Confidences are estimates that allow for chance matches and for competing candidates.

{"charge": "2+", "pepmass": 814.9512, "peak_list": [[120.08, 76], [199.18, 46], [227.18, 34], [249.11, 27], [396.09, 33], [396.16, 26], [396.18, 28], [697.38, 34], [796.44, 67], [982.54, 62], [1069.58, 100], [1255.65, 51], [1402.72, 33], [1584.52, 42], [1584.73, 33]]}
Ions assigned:
| m/z | ion |
|---|---|
| 697.38 | y6 |
| 796.44 | y7 |
| 982.54 | y9 |
| 1069.58 | y10 |
| 1255.65 | y11 |
| 1402.72 | y12 |
| 227.18 | b2 |
| 199.18 | a2 |
| 120.08 | imm. F |
Leading candidate: LIFWSSVVTGNLHR [90%]
Mods: none
Chemical formula: C76H117N21O19
Backbone bonds with an ion: 6 of 13
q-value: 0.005
Residues the ladder does not order: S6-V7, T9-R14

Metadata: The sample originates from Rattus norvegicus. The sample: method: nanoLC-MS/MS, data-dependent acquisition, label-free. The protease used was trypsin.